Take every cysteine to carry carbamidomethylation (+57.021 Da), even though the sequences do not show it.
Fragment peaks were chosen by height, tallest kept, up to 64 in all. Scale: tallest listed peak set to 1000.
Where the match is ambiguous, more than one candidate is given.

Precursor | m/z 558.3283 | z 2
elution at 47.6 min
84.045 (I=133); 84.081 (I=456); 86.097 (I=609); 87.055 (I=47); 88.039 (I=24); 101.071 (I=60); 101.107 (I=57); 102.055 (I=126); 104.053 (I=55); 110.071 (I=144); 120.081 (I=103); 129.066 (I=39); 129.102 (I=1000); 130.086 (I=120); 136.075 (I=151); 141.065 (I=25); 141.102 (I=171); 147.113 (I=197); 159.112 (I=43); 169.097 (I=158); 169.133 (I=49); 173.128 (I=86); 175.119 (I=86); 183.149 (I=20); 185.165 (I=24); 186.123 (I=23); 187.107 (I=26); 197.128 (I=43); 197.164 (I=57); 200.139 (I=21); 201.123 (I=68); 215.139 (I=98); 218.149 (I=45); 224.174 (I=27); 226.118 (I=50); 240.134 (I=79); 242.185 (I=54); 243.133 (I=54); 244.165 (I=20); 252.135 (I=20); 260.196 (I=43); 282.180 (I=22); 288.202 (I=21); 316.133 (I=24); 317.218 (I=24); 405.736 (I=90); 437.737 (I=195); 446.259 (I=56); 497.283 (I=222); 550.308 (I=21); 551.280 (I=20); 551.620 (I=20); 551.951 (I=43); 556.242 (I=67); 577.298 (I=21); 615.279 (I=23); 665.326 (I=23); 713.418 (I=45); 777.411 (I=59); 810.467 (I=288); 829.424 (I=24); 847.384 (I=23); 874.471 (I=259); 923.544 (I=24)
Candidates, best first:
#1 KLPAM(+15.99)LEGIK (prob. 0.99)
Modifications: oxidation on M5 | Molecular formula: C50H90N12O14S | Matched intensity: 63% | Backbone bonds with an ion: 6 of 9 | Neutral mass: 1114.642 Da
Explained peaks: 84.045 is imm. E-H2O | 84.081 is imm. K-NH3 | 86.097 is imm. L/I | 101.107 is a1 | 102.055 is imm. E | 104.053 is imm. M | 129.102 is y1-H2O | 130.086 is y1-NH3 | 147.113 is y1 | 224.174 is b2-H2O | 242.185 is b2 | 260.196 is y2 | 282.180 is int. LPA | 316.133 is int. PAM(+15.99) | 317.218 is y3 | 405.736 is y8-CH4SO(2+) | 437.737 is y8(2+) | 446.259 is y4 | 615.279 is int. PAM(+15.99)LEG | 713.418 is y7-CH4SO | 777.411 is y7 | 810.467 is y8-CH4SO | 874.471 is y8

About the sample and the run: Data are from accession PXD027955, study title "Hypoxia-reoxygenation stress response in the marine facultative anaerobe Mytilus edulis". The sample material stems from Mytilus edulis. Sample details: material: digestive gland mitochondria; extract: phosphoprotein enrichment; treatment: hypoxia-reoxygenation (10 min anoxia, 15 min reoxygenation). Protease for the digest: trypsin. The mass spectrometer used for acquisition was Q Exactive.